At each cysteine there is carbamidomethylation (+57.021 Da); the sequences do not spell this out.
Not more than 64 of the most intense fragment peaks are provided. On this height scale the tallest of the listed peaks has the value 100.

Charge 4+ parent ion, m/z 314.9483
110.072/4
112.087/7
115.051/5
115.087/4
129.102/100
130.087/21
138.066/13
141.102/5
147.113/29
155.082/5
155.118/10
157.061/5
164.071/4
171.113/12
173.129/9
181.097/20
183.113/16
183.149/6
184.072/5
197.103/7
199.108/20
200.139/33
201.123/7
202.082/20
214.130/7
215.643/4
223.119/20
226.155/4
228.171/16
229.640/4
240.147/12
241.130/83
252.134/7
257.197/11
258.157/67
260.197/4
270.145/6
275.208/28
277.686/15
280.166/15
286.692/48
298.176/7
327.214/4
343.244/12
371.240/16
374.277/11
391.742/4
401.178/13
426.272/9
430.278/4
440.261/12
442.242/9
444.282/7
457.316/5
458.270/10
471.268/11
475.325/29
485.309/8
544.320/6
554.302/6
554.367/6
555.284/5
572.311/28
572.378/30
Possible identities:
1. TRISNLPTVKK	99%
Modifications: none
Precursor error: +2.3 ppm
Bonds covered: 9 of 10
Ions assigned:
- 147.11: y1+
- 275.21: y2+
- 374.28: y3+
- 475.33: y4+
- 572.38: y5+
- 286.69: y5++
- 258.16: b2+
- 371.24: b3+
- 458.27: b4+
- 229.64: b4++
- 572.31: b5+
- 129.10: y1-H2O+
- 130.09: y1-NH3+
- 257.20: y2-H2O+
- 457.32: y4-H2O+
- 554.37: y5-H2O+
- 277.69: y5-H2O++
- 391.74: y7-NH3++
- 240.15: b2-H2O+
- 241.13: b2-NH3+
- 440.26: b4-H2O+
- 554.30: b5-H2O+
- 555.28: b5-NH3+
- 343.24: a3+
- 430.28: a4+
- 544.32: a5+
- 171.11: int. PT-CO
- 173.13: int. IS-CO
- 181.10: int. PT-H2O
- 183.11: int. IS-H2O
- 184.07: int. SN-H2O
- 199.11: int. PT
- 201.12: int. IS
- 202.08: int. SN
- 228.17: int. VK
- 280.17: int. PTV-H2O
- 298.18: int. PTV
- 426.27: int. PTVK
- 471.27: int. RISN
- 112.09: R-NH3 immonium

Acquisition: Sample organism: Homo sapiens. The proteins underwent trypsin digestion. Fragmentation method: HCD.